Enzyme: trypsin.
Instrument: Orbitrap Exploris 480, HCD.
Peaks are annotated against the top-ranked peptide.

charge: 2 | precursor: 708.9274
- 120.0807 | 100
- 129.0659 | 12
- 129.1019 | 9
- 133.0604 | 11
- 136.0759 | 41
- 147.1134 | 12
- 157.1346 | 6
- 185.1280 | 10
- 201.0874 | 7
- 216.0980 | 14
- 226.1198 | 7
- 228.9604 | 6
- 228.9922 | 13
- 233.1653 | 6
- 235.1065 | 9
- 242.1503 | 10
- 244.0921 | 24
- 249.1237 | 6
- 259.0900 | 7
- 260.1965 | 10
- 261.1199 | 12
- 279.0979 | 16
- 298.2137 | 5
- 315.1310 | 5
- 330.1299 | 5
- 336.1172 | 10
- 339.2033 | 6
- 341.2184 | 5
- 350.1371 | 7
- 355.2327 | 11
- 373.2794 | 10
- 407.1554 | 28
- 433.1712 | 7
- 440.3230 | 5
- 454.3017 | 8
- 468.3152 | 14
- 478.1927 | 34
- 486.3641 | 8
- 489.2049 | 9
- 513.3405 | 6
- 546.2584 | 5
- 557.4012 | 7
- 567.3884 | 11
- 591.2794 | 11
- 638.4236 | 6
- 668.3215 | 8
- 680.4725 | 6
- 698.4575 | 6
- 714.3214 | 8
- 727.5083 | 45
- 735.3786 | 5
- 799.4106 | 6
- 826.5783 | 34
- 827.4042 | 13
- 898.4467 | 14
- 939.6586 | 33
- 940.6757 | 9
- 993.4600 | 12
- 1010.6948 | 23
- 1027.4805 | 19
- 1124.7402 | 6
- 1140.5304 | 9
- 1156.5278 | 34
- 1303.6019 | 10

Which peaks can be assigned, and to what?
y7 727.5083; Y immonium 136.0759; b5 478.1927; y8 826.5783; y9 939.6586; b4 407.1554; b3 244.0921; y10 1010.6948; a3 216.0980; b2 129.0659; y1 147.1134; int. GLAL 355.2327; b6 591.2794; y3 373.2794; int. GDY 336.1172; int. GLA 242.1503; y2 260.1965; y1-H2O 129.1019; y4 486.3641; y5 557.4012; int. DYA 350.1371; int. ALVG 341.2184; int. LAL 298.2137

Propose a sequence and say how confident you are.
AGDYALVGLALLLK (prob. 99%)

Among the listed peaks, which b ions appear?
b2, b3, b4, b5 and b6.

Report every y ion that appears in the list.
y1, y2, y3, y4, y5, y7, y8, y9 and y10.

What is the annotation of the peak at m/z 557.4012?
m/z 557.4012 is y5: the last 5 residues (ALLLK), charge 1+.

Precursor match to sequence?
The calculated m/z is 708.9267, so the error is +1.0 ppm.